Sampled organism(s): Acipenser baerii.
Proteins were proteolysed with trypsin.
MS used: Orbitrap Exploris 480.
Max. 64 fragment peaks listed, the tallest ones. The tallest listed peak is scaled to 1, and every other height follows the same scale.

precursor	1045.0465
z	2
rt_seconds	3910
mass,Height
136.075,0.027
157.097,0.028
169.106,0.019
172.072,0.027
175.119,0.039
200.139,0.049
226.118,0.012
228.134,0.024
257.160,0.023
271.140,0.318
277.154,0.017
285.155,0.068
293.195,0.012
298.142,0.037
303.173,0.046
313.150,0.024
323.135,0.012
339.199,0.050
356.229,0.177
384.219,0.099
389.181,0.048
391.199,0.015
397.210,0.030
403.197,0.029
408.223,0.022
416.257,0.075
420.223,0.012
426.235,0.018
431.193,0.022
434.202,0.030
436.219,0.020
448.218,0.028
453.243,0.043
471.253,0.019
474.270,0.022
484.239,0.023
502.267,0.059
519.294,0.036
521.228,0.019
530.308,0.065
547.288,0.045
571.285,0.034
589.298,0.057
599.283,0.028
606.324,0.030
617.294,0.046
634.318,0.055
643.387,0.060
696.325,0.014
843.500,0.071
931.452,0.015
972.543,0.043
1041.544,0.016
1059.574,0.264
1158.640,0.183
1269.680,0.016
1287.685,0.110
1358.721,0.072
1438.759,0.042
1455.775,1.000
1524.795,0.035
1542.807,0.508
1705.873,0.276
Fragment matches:
y1 175.119
y2 303.173
y3 416.257
y4 530.308
y5 643.387
y7 843.500
y8 972.543
y9 1059.574
y10 1158.640
y11 1287.685
y12 1358.721
y13 1455.775
y14 1542.807
y15 1705.873
b2 157.097
b3 271.140
b4 384.219
b5 547.288
b6 634.318
b9 931.452
y11-H2O 1269.680
y13-NH3 1438.759
y14-H2O 1524.795
b6-NH3 617.294
a4 356.229
a5 519.294
a6 606.324
int. GN 172.072
int. NI-CO 200.139
int. NI 228.134
int. IY 277.154
int. GNI 285.155
int. NIY 391.199
int. PAEV 397.210
int. GNIY 448.218
int. PAEVS 484.239
imm Y 136.075
Sequence: VGNIYSPAEVSETVINIQR
Posterior probability: 99%
Modifications: none; Chemical formula: C91H149N25O31; Share of listed intensity explained: 85%; Bond coverage: 16 of 18; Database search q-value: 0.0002; Measured neutral mass: 2088.078 Da; Residues the ladder does not order: V1-G2, T13-V14